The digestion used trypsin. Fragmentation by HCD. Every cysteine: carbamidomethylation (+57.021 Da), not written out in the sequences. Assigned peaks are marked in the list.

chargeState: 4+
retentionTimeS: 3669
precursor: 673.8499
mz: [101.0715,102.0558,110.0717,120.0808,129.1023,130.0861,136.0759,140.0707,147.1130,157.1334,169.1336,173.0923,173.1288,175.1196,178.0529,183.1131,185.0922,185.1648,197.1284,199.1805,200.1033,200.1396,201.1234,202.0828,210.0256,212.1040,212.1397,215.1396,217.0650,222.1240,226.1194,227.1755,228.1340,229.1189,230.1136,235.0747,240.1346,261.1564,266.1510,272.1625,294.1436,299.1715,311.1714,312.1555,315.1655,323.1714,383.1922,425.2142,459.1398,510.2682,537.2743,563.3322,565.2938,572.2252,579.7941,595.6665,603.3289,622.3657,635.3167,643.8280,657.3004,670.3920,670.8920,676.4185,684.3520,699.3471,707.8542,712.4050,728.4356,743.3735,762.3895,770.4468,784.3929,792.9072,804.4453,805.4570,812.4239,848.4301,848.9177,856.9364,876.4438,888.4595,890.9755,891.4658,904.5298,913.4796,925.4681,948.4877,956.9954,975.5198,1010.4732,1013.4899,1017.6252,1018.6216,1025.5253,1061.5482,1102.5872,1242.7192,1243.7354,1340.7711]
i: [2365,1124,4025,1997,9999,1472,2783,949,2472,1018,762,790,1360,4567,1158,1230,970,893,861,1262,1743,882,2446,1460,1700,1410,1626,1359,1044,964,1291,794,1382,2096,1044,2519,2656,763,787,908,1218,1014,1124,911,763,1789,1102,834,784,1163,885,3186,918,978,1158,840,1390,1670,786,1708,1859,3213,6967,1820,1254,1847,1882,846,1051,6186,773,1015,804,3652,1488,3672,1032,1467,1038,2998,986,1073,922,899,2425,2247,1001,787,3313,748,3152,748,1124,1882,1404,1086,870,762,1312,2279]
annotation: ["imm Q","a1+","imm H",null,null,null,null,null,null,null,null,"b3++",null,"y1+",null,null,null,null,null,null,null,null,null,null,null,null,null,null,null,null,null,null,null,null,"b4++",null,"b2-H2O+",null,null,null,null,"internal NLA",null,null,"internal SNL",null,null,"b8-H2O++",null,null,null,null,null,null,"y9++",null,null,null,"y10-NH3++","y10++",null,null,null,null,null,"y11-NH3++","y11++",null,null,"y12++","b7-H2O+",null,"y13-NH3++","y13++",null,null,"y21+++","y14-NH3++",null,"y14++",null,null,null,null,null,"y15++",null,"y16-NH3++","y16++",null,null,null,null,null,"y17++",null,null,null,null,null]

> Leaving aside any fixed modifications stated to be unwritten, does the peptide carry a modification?
No, nothing to report.

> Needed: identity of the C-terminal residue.
R, arginine.

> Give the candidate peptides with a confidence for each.
#1 EKSNLAHSLQVAQQQAEELRQER 0.99

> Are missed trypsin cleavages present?
No cut occurred after K2 and R20, so the count is 2.